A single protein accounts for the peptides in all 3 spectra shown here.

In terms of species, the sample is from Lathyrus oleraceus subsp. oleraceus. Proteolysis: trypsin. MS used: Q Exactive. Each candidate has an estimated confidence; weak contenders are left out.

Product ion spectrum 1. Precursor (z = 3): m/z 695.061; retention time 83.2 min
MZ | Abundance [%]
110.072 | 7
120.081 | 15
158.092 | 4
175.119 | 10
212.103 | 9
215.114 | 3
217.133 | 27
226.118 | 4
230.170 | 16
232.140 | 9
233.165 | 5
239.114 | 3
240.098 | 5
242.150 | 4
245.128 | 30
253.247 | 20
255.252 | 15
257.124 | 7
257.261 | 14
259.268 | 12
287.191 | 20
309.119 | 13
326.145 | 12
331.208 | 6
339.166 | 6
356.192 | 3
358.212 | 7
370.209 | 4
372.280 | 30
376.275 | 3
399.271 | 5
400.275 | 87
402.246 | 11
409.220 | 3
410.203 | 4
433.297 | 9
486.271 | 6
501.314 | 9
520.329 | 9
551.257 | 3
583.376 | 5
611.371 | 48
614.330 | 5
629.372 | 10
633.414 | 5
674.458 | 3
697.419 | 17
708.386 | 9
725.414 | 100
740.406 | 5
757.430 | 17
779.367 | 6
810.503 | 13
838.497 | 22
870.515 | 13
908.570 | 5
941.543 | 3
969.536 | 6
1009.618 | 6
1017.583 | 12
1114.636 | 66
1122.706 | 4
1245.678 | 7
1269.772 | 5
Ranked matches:
* [+229.1629]-GIPNNLMPFIQQVAVGR | 99%
What each peak is: {"imm. F": 120.081, "y1-NH3": 158.092, "y1": 175.119, "internal-PN": 212.103, "y2-NH3": 215.114, "internal-PF-CO": 217.133, "intact tag": 230.170, "y2": 232.140, "internal-IQ": 242.150, "internal-PF": 245.128, "internal-QQ": 257.124, "b1": 287.191, "internal-PNN": 326.145, "y3": 331.208, "internal-QQV": 356.192, "internal-PFI": 358.212, "internal-IQQ": 370.209, "a2": 372.280, "b2": 400.275, "y4": 402.246, "internal-PFIQ": 486.271, "y5": 501.314, "a4": 583.376, "b4": 611.371, "internal-PFIQQ": 614.330, "y6": 629.372, "a5": 697.419, "b5-NH3": 708.386, "b5": 725.414, "y7-NH3": 740.406, "y7": 757.430, "a6": 810.503, "b6": 838.497, "y8": 870.515, "a7": 941.543, "b7": 969.536, "y9": 1017.583, "y10": 1114.636, "y11": 1245.678}

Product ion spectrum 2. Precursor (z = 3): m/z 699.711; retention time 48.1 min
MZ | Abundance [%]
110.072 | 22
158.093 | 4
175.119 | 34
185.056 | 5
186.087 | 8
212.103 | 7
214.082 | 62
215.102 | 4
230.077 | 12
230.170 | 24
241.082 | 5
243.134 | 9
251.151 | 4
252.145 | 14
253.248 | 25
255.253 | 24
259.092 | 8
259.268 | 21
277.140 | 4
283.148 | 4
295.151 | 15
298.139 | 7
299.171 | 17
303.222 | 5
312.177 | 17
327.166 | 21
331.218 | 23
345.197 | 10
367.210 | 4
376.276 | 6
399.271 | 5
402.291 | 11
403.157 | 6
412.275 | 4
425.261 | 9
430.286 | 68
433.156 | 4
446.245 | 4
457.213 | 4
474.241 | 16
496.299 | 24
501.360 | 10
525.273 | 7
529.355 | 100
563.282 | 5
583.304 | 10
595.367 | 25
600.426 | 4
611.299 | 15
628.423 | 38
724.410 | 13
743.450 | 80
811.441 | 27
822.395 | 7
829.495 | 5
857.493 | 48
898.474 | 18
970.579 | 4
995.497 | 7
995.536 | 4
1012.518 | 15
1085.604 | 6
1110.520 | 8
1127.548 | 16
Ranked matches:
* [+229.1629]-TVVVDNLDNSSEVAIHR | 99%
What each peak is: {"imm. H": 110.072, "y1-NH3": 158.093, "y1": 175.119, "internal-VD": 215.102, "internal-DN": 230.077, "intact tag": 230.170, "internal-IH": 251.151, "y2-NH3": 295.151, "a1": 303.222, "y2": 312.177, "b1": 331.218, "a2": 402.291, "b2-H2O": 412.275, "y3": 425.261, "b2": 430.286, "y4": 496.299, "a3": 501.360, "b3": 529.355, "y5": 595.367, "a4": 600.426, "b4": 628.423, "y6": 724.410, "b5": 743.450, "y7": 811.441, "a6": 829.495, "b6": 857.493, "y8": 898.474, "b7": 970.579, "y9-NH3": 995.497, "y9": 1012.518, "b8": 1085.604, "y10-NH3": 1110.520, "y10": 1127.548}

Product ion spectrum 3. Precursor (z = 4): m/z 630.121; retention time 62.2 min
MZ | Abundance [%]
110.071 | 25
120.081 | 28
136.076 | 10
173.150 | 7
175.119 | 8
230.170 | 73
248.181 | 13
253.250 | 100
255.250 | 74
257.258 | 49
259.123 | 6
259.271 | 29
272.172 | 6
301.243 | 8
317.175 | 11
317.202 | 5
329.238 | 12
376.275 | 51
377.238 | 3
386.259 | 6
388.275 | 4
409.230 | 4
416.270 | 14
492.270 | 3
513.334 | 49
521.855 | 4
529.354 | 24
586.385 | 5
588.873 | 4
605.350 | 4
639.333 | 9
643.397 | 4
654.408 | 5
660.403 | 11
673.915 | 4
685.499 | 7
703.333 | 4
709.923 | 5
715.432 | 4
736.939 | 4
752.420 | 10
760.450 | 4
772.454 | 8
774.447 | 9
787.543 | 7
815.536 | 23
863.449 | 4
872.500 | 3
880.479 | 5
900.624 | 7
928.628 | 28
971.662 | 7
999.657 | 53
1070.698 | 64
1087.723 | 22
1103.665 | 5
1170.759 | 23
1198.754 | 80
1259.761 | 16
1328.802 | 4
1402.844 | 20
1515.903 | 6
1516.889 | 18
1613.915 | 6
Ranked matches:
* [+229.1629]-VK[+229.1629]ELAAQFGNNLNFHK[+229.1629] | 99%
What each peak is: {"imm. H": 110.071, "imm. F": 120.081, "intact tag": 230.170, "a1": 301.243, "b1": 329.238, "y1": 376.275, "y2": 513.334, "y3": 660.403, "y4": 774.447, "a3": 787.543, "b3": 815.536, "a4": 900.624, "b4": 928.628, "a5": 971.662, "b5": 999.657, "b6": 1070.698, "a7": 1170.759, "b7": 1198.754, "b8-NH3": 1328.802, "b9": 1402.844, "b10": 1516.889, "b11-NH3": 1613.915}
Another precursor seems to contribute: [+229.1629]-SVLWGTAQLFM[+15.9949]HPR (3+), giving y1 175.119, y2 272.172, y3 409.230, b2 416.270, b3 529.354, y5 703.333, b4 715.432, b5 772.454

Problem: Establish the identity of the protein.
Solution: UDP-glucose 4-epimerase (KIW84_025439, A0A9D5BDK5, Pisum sativum).

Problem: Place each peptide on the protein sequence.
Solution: TVVVDNLDNSSEVAIHR (70-86), VKELAAQFGNNLNFHK (87-102), GIPNNLMPFIQQVAVGR (240-256).

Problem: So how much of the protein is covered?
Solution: Coverage = 50/389 residues = 13%.